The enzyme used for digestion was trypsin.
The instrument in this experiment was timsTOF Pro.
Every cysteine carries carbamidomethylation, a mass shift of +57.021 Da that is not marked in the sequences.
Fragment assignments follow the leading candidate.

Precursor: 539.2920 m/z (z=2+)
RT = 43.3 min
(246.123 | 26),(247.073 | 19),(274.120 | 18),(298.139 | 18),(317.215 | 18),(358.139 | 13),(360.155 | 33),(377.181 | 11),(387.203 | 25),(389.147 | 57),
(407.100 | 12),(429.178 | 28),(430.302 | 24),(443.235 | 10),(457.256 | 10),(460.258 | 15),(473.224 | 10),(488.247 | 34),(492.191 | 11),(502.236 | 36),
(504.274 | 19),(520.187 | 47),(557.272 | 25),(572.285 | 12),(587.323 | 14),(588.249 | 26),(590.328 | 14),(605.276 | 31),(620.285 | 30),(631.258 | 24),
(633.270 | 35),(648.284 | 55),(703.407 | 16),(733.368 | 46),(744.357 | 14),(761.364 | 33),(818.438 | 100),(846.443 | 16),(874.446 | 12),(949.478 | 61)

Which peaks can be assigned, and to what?
y3: 317.215
y4: 430.302
y5: 590.328
y6: 703.407
y7: 818.438
y8: 949.478
b4: 488.247
b5: 648.284
b6: 761.364
b7: 874.446
b3-NH3: 358.139
b5-NH3: 631.258
a4: 460.258
a5: 620.285
a6: 733.368
int. MDL: 360.155
int. LCL: 387.203
int. DLC: 389.147
int. MDLC: 520.187

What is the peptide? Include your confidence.
* KMDLCLLGK | confident, 99%

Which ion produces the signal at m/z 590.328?
The m/z 590.328 peak is y5, meaning the last 5 residues (CLLGK), charge 1+.

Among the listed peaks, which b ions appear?
b4, b5, b6 and b7.

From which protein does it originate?
Plasma retinol-binding protein II (rbp4, A0A8C9X4P9, Sander lucioperca), residues 171 to 179.

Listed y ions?
y3, y4, y5, y6, y7 and y8.